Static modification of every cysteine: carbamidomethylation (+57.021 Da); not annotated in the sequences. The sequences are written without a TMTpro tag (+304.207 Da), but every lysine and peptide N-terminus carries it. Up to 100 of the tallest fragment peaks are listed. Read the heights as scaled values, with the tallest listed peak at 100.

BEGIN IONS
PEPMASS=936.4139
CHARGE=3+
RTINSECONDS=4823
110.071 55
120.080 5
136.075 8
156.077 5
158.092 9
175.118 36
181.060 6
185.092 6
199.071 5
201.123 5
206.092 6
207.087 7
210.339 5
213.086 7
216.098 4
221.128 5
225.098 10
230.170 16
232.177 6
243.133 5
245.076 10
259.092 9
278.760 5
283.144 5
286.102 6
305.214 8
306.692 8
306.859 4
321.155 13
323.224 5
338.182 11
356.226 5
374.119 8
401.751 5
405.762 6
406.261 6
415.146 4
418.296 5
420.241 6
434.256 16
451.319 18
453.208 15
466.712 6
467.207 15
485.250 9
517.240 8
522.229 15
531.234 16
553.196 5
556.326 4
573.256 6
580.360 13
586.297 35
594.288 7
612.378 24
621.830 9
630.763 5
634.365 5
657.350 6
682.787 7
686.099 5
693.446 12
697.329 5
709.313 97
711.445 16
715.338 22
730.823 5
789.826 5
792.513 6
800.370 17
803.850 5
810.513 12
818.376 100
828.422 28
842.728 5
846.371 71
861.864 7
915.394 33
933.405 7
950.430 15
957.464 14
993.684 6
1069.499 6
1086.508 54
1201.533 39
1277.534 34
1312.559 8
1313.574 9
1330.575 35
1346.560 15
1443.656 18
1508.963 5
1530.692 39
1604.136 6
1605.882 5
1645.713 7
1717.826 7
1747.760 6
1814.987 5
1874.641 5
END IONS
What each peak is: {"y1 +R": 175.12, "y2 +Y": 338.18, "y3 +F": 485.25, "y4 +T": 586.30, "y5 +E": 715.34, "y6 +I": 828.42, "y7 +E": 957.46, "y8 +E": 1086.51, "y9 +D": 1201.53, "y10 +E": 1330.58, "y11 +L": 1443.66, "y12 +S": 1530.69, "y13 +D": 1645.71, "b1 +E": 434.26, "b2 +C": 594.29, "b3 +D": 709.31, "b4 +H": 846.37, "b5 +S": 933.41, "b5^2": 467.21, "b6^2 +Q": 531.23, "b8 +TD": 1277.53, "b9^2 +S": 682.79, "b11^2 +LE": 803.85, "y1-NH3": 158.09, "y2-NH3": 321.16, "y5-H2O": 697.33, "y10-H2O": 1312.56, "b5-H2O": 915.39, "b6-H2O^2": 522.23, "b8-NH3^2": 630.76, "b9-H2O": 1346.56, "a1": 406.26, "a4": 818.38, "internal SL": 201.12, "internal HS-H2O": 207.09, "internal SQ": 216.10, "internal HS": 225.10, "internal LE": 243.13, "internal ED": 245.08, "internal EE": 259.09, "internal EDE": 374.12, "H immonium": 110.07, "F immonium": 120.08, "Y immonium": 136.08, "tag ion": 305.21}
Candidate: ECDHSQTDSLEDEEIETFYR
How sure: 99%
Modified residues: only the fixed ones; Formula: C111[13C]7H176N28[15N]2O47S; Precursor neutral mass: 2806.220 Da

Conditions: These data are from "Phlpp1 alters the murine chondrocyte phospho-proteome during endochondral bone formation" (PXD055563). The sample analysed here came from Mus musculus. The digestion used trypsin. Acquired on Orbitrap Fusion Lumos.